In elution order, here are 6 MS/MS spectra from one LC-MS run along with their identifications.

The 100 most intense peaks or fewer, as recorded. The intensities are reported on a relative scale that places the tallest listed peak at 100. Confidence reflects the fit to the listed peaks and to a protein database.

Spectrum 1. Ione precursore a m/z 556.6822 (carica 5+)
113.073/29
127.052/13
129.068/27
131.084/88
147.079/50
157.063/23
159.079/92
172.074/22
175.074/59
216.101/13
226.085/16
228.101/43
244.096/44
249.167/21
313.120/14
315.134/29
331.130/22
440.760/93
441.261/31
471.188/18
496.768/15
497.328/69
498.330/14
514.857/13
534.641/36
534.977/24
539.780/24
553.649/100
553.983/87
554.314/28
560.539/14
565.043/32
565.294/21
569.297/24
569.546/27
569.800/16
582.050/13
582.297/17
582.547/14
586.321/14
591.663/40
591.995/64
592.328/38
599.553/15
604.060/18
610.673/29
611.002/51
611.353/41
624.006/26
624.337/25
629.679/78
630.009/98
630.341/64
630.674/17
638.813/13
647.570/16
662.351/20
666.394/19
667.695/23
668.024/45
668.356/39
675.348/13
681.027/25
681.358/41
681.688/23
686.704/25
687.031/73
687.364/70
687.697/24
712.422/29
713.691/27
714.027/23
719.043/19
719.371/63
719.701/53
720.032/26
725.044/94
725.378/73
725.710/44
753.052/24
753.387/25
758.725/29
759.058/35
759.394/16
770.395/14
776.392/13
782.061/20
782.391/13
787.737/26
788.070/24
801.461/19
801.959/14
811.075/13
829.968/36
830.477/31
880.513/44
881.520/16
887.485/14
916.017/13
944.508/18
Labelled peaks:
y_4 497.33
y_4^2+ 249.17
y_6 712.42
y_8 880.51
y_8^2+ 440.76
y_15^2+ 801.46
y_15^3+ 534.64
y_16^2+ 829.97
y_16^3+ 553.65
y_17^3+ 591.66
y_18^3+ 610.67
y_19^3+ 629.68
y_20^3+ 667.70
y_21^3+ 686.70
b_2 159.08
y_9-NH3^2+ 496.77
b_3-H2O 228.10
b_4-H2O 315.13
a_2 131.08
internal GGG 172.07
y_8^2+ isotope 441.26
y_4 isotope 498.33
y_15^3+ isotope 534.98
y_16^3+ isotope 553.98
y_16^3+ 2nd isotope 554.31
y_17^3+ isotope 592.00
y_17^3+ 2nd isotope 592.33
y_18^3+ isotope 611.00
y_19^3+ isotope 630.01
y_19^3+ 2nd isotope 630.34
y_19^3+ 3rd isotope 630.67
y_20^3+ isotope 668.02
y_20^3+ 2nd isotope 668.36
y_15^2+ isotope 801.96
y_16^2+ isotope 830.48
y_8 isotope 881.52
First choice: ASSSSSTNGNGGNGGGRPPKEPATNPPRK
Match probability: 0.90
Formula: C111H183N41O43 | Bond coverage: 11 of 28 | Protein match: Serine protease (CKN69_02795, A0A2R8A4C0) | Position in protein: 53-81 | Protein's organism: Carnobacterium divergens

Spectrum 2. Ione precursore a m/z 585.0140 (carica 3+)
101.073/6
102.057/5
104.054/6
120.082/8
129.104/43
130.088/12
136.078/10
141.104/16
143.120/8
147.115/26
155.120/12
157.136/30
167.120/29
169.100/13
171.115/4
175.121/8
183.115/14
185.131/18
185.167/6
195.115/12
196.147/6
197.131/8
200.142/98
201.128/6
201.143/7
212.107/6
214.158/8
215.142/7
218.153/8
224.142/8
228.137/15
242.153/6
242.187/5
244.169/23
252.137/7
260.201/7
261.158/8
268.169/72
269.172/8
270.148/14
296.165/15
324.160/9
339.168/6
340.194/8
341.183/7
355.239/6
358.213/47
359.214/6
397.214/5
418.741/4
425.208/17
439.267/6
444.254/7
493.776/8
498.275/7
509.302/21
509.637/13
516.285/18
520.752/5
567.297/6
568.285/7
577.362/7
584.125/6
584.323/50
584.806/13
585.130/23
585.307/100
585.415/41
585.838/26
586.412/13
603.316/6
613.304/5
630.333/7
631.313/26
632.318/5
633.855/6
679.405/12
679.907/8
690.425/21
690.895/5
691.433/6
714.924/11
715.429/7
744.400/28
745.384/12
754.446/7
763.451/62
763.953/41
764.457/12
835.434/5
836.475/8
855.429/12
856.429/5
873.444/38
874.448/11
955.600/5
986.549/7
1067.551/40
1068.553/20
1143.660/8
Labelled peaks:
y_1 147.12
y_2 260.20
y_6 690.43
y_10 1143.66
y_12^2+ 679.41
y_13^2+ 714.92
y_14^2+ 763.45
y_14^3+ 509.30
b_2 228.14
y_1-H2O 129.10
y_1-NH3 130.09
y_2-H2O 242.19
y_14-H2O^2+ 754.45
a_2 200.14
internal PAT-H2O 252.14
internal PAT 270.15
imm(Y) 136.08
a_2 isotope 201.14
y_14^3+ isotope 509.64
y_12^2+ isotope 679.91
y_6 isotope 691.43
y_13^2+ isotope 715.43
y_14^2+ isotope 763.95
y_14^2+ 2nd isotope 764.46
First choice: NIPATITSHKPGYLIK
Match probability: 0.99
Formula: C81H133N21O22 | Bond coverage: 7 of 15

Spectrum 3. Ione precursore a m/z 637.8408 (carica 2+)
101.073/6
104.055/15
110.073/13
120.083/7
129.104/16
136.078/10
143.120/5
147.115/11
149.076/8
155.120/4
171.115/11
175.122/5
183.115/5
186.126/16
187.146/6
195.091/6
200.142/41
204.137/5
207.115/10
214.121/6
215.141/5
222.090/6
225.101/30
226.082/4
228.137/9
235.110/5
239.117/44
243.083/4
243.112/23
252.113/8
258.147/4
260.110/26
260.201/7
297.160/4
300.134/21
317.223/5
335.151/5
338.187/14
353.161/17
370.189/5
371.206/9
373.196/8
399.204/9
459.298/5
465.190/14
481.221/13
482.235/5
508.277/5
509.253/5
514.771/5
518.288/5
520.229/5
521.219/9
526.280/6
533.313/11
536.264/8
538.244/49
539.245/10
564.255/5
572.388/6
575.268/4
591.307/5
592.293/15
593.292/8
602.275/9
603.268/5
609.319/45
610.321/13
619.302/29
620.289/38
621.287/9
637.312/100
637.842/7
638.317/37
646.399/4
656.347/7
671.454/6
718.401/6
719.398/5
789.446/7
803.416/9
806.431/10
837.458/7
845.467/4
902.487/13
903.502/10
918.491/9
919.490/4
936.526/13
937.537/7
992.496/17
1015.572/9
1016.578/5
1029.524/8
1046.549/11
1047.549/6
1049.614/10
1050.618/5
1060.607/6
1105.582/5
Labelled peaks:
y_1 147.12
y_2 204.14
y_3 317.22
y_6 656.35
y_7 803.42
y_8 902.49
y_9 1015.57
b_2 260.11
b_3 373.20
y_1-H2O 129.10
y_2-H2O 186.13
b_2-NH3 243.08
b_6-NH3^2+ 370.19
p^2+ 637.84
imm(Q) 101.07
imm(M) 104.06
imm(H) 110.07
imm(F) 120.08
y_9 isotope 1016.58
First choice: MQIVFHSDIGK
Match probability: 0.99
Formula: C57H91N15O16S | Bond coverage: 7 of 10 | Protein match: protein-serine/threonine phosphatase (CKN69_10850, A0A2R8A1A0) | Position in protein: 1-11 | Protein's organism: Carnobacterium divergens
Probable co-eluting peptide: VALGEC(cam)IGTTVR (2+, m/z 638.35): b_2 171.12, y_1 175.12, y_5 533.31, y_6 646.40, y_7 806.43, y_9 992.50, y_10 1105.58

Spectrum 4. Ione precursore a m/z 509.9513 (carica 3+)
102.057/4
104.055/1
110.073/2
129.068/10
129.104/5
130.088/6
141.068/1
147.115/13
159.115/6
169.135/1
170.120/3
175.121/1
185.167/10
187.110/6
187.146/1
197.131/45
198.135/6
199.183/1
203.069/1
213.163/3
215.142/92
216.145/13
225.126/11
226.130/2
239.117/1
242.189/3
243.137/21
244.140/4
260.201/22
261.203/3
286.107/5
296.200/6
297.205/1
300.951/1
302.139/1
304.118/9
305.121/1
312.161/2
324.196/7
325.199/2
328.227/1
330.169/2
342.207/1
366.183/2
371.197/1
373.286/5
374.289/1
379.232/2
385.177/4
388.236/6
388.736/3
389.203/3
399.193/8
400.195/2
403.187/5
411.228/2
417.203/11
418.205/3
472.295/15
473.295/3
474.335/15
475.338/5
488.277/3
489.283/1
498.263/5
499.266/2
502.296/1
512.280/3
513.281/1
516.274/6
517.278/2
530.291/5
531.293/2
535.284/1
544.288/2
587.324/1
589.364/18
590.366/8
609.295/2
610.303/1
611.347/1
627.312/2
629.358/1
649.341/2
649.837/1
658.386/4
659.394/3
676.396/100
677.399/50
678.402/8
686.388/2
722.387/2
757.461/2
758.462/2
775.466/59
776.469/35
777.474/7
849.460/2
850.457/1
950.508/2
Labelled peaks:
y_1 175.12
y_4 472.30
y_5 587.32
y_6 686.39
y_7 849.46
y_8 950.51
y_9^2+ 544.29
b_2 213.16
y_9-H2O^2+ 535.28
y_11-H2O^2+ 649.34
a_2 185.17
imm(H) 110.07
y_4 isotope 473.30
y_11-H2O^2+ isotope 649.84
y_7 isotope 850.46
First choice: VILDHTYVDPSLR
Match probability: 0.90
Formula: C69H110N18O21 | Bond coverage: 8 of 12 | Protein match: N-acetyltransferase (CKN69_00025, A0A2R7ZX64) | Position in protein: 33-45 | Protein's organism: Carnobacterium divergens
Probable co-eluting peptide: EIVSDTILK (2+, m/z 509.30): y_1 147.12, b_2 243.14, y_2 260.20, b_3 342.21, y_3 373.29, y_4 474.34, y_5 589.36, y_6 676.40, y_7 775.47

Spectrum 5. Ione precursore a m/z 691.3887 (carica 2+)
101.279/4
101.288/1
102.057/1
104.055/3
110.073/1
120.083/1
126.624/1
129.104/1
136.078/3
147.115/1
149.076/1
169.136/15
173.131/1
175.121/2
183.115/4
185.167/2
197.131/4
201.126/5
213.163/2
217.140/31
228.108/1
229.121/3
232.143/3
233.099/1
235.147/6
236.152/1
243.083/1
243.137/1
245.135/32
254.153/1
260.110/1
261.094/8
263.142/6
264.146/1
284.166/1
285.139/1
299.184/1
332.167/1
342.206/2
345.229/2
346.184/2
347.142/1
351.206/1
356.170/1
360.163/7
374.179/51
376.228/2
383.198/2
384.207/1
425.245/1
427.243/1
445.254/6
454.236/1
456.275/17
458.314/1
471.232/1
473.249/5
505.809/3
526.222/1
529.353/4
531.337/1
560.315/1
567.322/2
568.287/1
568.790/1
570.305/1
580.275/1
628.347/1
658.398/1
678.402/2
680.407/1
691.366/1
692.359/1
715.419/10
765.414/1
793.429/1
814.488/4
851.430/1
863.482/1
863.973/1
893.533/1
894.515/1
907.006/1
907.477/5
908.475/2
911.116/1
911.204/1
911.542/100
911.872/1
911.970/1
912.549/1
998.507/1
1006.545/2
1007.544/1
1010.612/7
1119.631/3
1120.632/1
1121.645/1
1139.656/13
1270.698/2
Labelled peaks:
y_1 175.12
y_5 531.34
y_6 678.40
y_7 793.43
y_8 907.48
y_8^2+ 454.24
y_9 1006.55
y_10 1119.63
y_10^2+ 560.32
b_2 263.14
b_3 376.23
b_2-H2O 245.14
a_2 235.15
imm(F) 120.08
imm(Y) 136.08
a_2 isotope 236.15
b_2 isotope 264.15
y_8 isotope 908.48
y_9 isotope 1007.54
y_10 isotope 1120.63
y_10 2nd isotope 1121.65
First choice: YVLVNDFGSVIR
Match probability: 0.90
Formula: C64H100N16O18 | Bond coverage: 7 of 11

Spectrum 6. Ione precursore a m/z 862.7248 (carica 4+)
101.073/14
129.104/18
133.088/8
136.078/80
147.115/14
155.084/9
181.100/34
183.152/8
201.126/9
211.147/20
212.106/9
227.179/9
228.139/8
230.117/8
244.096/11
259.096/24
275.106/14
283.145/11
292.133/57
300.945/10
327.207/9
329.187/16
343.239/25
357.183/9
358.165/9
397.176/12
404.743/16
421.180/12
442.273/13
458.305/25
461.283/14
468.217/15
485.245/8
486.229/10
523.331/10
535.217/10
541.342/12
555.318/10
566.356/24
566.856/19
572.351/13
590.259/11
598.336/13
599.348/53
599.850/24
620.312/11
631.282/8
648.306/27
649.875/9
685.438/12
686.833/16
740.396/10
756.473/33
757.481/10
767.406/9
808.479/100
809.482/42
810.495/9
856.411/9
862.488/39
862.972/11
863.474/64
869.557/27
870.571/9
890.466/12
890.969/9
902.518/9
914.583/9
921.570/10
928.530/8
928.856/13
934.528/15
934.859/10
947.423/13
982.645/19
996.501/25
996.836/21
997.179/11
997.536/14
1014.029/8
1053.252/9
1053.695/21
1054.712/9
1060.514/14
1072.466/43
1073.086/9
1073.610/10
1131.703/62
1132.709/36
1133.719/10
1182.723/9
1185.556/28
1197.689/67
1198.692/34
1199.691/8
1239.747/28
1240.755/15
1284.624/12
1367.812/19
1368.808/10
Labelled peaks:
y_1 147.12
y_5 598.34
y_7 808.48
y_7^2+ 404.74
y_8 921.57
y_8^2+ 461.28
y_10 1131.70
y_10^2+ 566.36
y_17^2+ 902.52
b_2 292.13
b_3 421.18
b_4 535.22
b_5 648.31
y_1-H2O 129.10
b_2-NH3 275.11
b_5-NH3 631.28
b_18-H2O^2+ 1014.03
a_5 620.31
internal KTP 327.21
internal ENL 357.18
internal QENL 485.25
internal PVTEK 555.32
imm(Q) 101.07
imm(Y) 136.08
y_10^2+ isotope 566.86
y_7 isotope 809.48
y_10 isotope 1132.71
y_10 2nd isotope 1133.72
First choice: YQENLPVTEKTPMISLAEGNTPLIPLHNLSK
Match probability: 0.90
Formula: C154H251N39O48S | Bond coverage: 10 of 30

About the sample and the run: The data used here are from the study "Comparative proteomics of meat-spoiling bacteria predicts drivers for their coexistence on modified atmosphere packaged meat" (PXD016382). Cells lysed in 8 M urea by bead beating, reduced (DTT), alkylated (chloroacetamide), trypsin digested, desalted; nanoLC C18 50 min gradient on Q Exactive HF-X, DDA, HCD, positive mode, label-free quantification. Recorded for this sample: material: bacterial cells; medium: meat simulation medium; time: exponential growth phase. Protease: trypsin. Acquired on Q Exactive HF-X with HCD.